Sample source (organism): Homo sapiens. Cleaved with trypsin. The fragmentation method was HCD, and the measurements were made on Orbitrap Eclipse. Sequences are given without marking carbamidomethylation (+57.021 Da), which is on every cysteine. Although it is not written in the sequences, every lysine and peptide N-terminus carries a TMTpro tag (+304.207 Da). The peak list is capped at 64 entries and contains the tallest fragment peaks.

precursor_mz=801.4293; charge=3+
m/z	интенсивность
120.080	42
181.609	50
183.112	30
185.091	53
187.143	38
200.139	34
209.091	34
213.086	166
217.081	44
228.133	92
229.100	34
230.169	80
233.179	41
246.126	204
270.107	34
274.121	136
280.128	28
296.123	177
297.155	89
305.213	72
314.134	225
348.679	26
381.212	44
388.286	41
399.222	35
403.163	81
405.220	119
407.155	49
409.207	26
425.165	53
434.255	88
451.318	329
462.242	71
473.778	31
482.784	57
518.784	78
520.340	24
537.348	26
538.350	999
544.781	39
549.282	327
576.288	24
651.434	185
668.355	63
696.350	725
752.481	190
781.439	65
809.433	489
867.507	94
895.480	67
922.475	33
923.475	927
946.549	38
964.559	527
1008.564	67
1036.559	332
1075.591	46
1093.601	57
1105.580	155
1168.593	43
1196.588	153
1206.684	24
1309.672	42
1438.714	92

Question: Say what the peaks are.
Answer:
451.318  y1+
538.350  y2+
651.434  y3+
752.481  y4+
867.507  y5+
964.559  y6+
482.784  y6++
1093.601  y7+
1206.684  y8+
434.255  b1+
549.282  b2+
696.350  b3+
809.433  b4+
923.475  b5+
1036.559  b6+
1196.588  b7+
1309.672  b8+
1438.714  b9+
520.340  y2-H2O+
946.549  y6-H2O+
473.778  y6-H2O++
1075.591  y7-H2O+
668.355  a3+
781.439  a4+
895.480  a5+
1008.564  a6+
1168.593  a7+
185.091  PD-CO internal
200.139  LN-CO internal
213.086  PD internal
217.081  DT internal
228.133  LN internal
246.126  IC-CO internal
274.121  IC internal
296.123  PDT-H2O internal
314.134  PDT internal
403.163  CIE internal
120.080  F immonium
305.213  whole tag

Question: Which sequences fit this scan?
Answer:
1. EDFLNICIEPDTISK: 99%

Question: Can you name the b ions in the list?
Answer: b1, b2, b3, b4, b5, b6, b7, b8 and b9.